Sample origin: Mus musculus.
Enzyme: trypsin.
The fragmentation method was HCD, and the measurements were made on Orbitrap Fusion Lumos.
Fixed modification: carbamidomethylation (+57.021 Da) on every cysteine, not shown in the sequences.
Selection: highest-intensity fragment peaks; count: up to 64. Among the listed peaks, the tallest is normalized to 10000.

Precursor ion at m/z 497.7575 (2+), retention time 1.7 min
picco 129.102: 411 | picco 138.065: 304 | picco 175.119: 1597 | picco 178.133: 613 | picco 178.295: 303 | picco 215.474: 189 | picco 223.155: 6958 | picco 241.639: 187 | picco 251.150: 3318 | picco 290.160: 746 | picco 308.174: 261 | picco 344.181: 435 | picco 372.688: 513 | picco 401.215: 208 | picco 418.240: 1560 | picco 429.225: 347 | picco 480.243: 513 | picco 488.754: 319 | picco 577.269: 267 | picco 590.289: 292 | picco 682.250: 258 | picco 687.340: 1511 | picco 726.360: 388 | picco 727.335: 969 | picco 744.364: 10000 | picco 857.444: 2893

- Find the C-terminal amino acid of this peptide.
  Arginine, written R.

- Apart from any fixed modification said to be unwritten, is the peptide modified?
  No, none.

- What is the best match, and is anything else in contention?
  HIGPGDKDR (very high, 99%)

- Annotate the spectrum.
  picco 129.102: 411 [?] | picco 138.065: 304 [?] | picco 175.119: 1597 [y1] | picco 178.133: 613 [?] | picco 178.295: 303 [?] | picco 215.474: 189 [?] | picco 223.155: 6958 [a2] | picco 241.639: 187 [?] | picco 251.150: 3318 [b2] | picco 290.160: 746 [b3-H2O] | picco 308.174: 261 [b3] | picco 344.181: 435 [?] | picco 372.688: 513 [y7++] | picco 401.215: 208 [y3-NH3] | picco 418.240: 1560 [y3] | picco 429.225: 347 [y8++] | picco 480.243: 513 [?] | picco 488.754: 319 [parent-H2O++] | picco 577.269: 267 [b6] | picco 590.289: 292 [y5] | picco 682.250: 258 [?] | picco 687.340: 1511 [y6] | picco 726.360: 388 [y7-H2O] | picco 727.335: 969 [y7-NH3] | picco 744.364: 10000 [y7] | picco 857.444: 2893 [y8]

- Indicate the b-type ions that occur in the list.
  b2, b3 and b6.

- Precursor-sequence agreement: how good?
  The calculated m/z comes out at 497.7569, for an error of +1.3 ppm.

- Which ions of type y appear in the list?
  y1, y3, y5, y6, y7 and y8.